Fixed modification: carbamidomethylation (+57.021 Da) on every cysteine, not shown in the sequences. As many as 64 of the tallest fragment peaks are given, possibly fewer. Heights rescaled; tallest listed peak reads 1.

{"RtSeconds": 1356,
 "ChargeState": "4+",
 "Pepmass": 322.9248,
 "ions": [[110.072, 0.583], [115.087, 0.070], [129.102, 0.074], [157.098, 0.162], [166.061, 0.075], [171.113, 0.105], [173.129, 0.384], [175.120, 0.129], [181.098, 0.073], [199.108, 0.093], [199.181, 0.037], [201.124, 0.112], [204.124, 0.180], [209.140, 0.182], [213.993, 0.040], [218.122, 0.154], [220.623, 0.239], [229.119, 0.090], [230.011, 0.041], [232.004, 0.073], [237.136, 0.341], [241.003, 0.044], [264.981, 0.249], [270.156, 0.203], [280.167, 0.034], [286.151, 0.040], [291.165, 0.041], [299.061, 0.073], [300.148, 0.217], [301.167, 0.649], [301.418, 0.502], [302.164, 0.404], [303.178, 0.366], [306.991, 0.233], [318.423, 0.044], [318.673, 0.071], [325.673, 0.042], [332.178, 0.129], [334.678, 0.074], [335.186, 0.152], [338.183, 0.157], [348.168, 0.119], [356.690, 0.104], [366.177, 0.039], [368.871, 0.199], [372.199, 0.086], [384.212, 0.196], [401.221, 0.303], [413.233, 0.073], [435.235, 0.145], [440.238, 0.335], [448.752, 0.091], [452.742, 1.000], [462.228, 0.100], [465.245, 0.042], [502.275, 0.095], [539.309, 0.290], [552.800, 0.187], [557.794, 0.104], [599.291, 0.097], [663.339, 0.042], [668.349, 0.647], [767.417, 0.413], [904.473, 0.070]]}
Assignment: SPTVHVEVHQR - 99%
Elemental formula: C55H89N19O17
Calculated monoisotopic mass: 1287.6684 Da
Explained intensity: 78%
Cleavages seen: 10 of 10
Source protein: Pachytene checkpoint protein 2 homolog (TRIP13, Q15645)
Identified fragments: 110.072 (Imm-H), 157.098 (a_2), 171.113 (int PT-28), 173.129 (int TV-28), 175.120 (y_1), 181.098 (int PT-18), 199.108 (int PT), 201.124 (int TV), 209.140 (int VH-28), 220.623 (y_3(2+)), 229.119 (int VE), 237.136 (int VH), 270.156 (y_4(2+)), 286.151 (y_2-17), 301.167 (y_10(4+)), 301.418 (y_10(4+) iso1), 302.164 (y_7(3+)), 303.178 (y_2), 318.423 (parent-18(4+)), 325.673 (y_5-18(2+)), 334.678 (y_5(2+)), 335.186 (y_8(3+)), 338.183 (int TVH), 348.168 (int HVE-18), 366.177 (int HVE), 368.871 (y_9(3+)), 384.212 (y_6(2+)), 401.221 (y_10(3+)), 435.235 (int PTVH), 440.238 (y_3), 452.742 (y_7(2+)), 465.245 (int VHVE), 502.275 (y_8(2+)), 539.309 (y_4), 552.800 (y_9(2+)), 668.349 (y_5), 767.417 (y_6), 904.473 (y_7)

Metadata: Organism of origin: Homo sapiens. How were the ions fragmented? By HCD.